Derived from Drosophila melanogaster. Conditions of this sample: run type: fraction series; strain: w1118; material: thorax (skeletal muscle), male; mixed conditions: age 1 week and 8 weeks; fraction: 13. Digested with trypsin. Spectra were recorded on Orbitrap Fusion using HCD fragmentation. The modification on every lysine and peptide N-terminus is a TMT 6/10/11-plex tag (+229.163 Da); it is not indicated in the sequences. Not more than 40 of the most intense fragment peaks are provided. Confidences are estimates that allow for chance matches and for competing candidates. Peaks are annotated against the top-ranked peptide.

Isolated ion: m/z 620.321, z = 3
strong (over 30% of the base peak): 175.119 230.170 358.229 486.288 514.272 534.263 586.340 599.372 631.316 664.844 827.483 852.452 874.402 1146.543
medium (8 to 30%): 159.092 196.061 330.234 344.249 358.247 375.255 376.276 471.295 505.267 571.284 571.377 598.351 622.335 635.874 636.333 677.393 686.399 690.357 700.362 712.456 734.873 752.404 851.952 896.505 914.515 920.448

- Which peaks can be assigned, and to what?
  175.12 → y1 +R
534.26 → y5
631.32 → y6 +P
874.40 → y9 +GGE
358.23 → b1 +Q
486.29 → b2 +Q
599.37 → b3 +L
712.46 → b4 +L
827.48 → b5 +D
914.52 → b6 +S
896.51 → b6-H2O
330.23 → a1
571.38 → a3
230.17 → intact tag

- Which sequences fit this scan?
  QQLLDSAGGEPSASNR (confident, 99%)

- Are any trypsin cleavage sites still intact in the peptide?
  No site was missed.

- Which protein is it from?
  Nuclear migration protein nudC (nudC, Q9VVA6), residues 123 to 138.

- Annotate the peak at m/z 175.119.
  It is y1 at m/z 175.119: the last residue (R), charge 1+.